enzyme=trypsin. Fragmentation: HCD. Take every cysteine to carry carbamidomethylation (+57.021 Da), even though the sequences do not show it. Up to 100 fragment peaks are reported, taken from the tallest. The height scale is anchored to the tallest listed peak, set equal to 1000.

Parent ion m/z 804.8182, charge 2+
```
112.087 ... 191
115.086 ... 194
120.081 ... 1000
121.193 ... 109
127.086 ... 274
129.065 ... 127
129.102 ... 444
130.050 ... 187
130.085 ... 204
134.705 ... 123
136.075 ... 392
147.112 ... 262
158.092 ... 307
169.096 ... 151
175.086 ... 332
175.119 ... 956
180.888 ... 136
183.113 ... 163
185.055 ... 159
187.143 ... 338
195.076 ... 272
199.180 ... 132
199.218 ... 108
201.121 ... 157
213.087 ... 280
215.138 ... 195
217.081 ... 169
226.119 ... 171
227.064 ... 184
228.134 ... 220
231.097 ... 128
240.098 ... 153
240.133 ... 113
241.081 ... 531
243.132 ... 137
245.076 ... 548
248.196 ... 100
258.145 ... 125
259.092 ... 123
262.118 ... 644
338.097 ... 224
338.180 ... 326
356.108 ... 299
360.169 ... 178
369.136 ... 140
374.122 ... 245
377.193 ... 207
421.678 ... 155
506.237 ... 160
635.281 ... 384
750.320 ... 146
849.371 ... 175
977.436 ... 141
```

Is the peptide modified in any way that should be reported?
Yes. Reportable: oxidation on W11.

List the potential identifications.
EEDEEQVDEEW[Oxidation]R
Estimated confidence: 90%

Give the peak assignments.
112.09 is immonium R-NH3, 158.09 is y(1)-NH3, 175.12 is y(1), 231.10 is a(2), 241.08 is b(2)-H2O, 259.09 is b(2), 356.11 is b(3)-H2O, 360.17 is y(2)-NH3, 374.12 is b(3), 377.19 is y(2), 506.24 is y(3), 635.28 is y(4), 750.32 is y(5), 849.37 is y(6), 977.44 is y(7)

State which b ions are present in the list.
b2 and b3.